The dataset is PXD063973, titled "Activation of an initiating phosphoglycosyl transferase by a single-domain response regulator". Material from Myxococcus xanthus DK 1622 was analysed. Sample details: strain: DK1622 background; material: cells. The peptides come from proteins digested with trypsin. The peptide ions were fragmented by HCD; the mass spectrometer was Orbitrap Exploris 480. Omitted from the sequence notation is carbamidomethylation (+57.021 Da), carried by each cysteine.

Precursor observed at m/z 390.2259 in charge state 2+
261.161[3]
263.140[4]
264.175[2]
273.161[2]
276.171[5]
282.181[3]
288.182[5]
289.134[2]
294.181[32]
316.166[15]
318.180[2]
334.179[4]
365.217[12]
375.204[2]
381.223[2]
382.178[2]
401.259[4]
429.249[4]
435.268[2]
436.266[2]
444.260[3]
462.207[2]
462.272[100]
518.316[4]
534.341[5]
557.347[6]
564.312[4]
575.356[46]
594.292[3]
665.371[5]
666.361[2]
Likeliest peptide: GFLPAFK
Conf.: 98%
Modifications: none | Formula: C40H58N8O8 | Error: -0.7 ppm | Intensity explained: 80% | Backbone bonds with an ion: 4 of 6 | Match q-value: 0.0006 | Taxon: Myxococcus xanthus | Residues the ladder does not order: G1-F2, F6-K7
Peak labels:
y2: 294.181
y3: 365.217
y4: 462.272
y5: 575.356
y5++: 288.182
b3: 318.180
y2-H2O: 276.171
y4-H2O: 444.260
precursor-H2O++: 381.223
FL internal: 261.161
LPA internal: 282.181
PAF internal: 316.166
FLPA internal: 429.249